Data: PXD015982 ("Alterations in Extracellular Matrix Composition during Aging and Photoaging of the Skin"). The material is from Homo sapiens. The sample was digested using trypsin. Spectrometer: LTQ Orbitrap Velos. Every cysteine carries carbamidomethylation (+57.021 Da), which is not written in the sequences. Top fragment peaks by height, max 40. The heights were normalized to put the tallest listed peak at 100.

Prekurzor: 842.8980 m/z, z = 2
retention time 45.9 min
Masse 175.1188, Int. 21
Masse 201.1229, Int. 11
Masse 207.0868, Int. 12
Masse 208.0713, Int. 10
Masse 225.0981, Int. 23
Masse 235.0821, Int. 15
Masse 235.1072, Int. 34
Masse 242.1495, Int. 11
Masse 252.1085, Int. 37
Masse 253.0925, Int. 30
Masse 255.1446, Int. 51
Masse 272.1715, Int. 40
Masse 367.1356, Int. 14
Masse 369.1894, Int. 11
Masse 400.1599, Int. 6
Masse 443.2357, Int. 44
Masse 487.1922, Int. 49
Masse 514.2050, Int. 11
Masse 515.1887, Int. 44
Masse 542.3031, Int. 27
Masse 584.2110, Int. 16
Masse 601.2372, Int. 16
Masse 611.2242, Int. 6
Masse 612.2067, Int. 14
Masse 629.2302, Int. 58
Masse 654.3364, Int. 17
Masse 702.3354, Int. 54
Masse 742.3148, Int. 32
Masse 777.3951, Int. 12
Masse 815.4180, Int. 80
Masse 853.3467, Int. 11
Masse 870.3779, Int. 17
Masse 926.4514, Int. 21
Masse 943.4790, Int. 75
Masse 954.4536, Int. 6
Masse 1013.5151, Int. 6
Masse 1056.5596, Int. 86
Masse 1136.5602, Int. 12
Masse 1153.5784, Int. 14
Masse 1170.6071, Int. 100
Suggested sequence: DFDHNLQLCVGNPR
Conf.: 0.99
Modifications: only the fixed ones
Molecular formula: C71H109N23O23S
Explained intensity: 91%
Organism: Homo sapiens
Residues the ladder does not order: D1-D3, G11-N12
What each peak is: 175.1188 y1+, 225.0981 int. DH-CO, 235.1072 a2+, 242.1495 int. LQ, 252.1085 int. HN, 253.0925 int. DH, 255.1446 y2-NH3+, 272.1715 y2+, 367.1356 int. DHN, 369.1894 y3-NH3+, 400.1599 int. FDH, 443.2357 y4+, 487.1922 a4+, 514.2050 int. FDHN, 515.1887 b4+, 542.3031 y5+, 601.2372 a5+, 611.2242 b5-H2O+, 612.2067 b5-NH3+, 629.2302 b5+, 654.3364 y11++, 702.3354 y6+, 742.3148 b6+, 815.4180 y7+, 853.3467 b7-NH3+, 870.3779 b7+, 926.4514 y8-NH3+, 943.4790 y8+, 1056.5596 y9+, 1153.5784 y10-NH3+, 1170.6071 y10+